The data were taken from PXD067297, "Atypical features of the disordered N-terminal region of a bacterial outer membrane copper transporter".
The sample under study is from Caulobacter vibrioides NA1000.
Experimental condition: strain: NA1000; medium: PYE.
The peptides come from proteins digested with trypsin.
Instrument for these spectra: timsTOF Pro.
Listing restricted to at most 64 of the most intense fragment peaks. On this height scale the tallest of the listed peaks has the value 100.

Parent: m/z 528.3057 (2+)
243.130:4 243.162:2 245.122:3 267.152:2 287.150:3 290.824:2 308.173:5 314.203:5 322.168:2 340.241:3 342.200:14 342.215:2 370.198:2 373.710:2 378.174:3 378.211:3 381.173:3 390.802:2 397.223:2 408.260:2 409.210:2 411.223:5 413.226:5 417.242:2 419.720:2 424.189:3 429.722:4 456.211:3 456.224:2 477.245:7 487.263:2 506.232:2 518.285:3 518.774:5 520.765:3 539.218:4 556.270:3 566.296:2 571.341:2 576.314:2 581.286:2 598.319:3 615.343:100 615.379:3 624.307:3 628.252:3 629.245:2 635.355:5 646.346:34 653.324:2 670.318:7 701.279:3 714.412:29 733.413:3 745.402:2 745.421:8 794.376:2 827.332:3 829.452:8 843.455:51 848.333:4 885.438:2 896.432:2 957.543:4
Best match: VLQ(+0.98)VPTLER
Posterior probability: 0.99
Molecular formula: C47H82N12O15 | Calculated mass: 1054.6023 Da | Precursor mass error: -5.1 ppm | Intensity explained: 53% | Cleavages seen: 5 of 8 | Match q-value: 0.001 | Source protein: Lysine--tRNA ligase (lysS, B8GXH3) | Species: Caulobacter vibrioides | Order not fixed by the main ion series: V1-L2, L7-R9
Peak assignments: 243.130 = int LQ(+0.98) | 308.173 = y(5)^2 | 314.203 = a(3) | 342.200 = b(3) | 413.226 = y(7)-18^2 | 417.242 = y(3) | 518.285 = y(4) | 598.319 = y(5)-17 | 615.343 = y(5) | 714.412 = y(6) | 843.455 = y(7)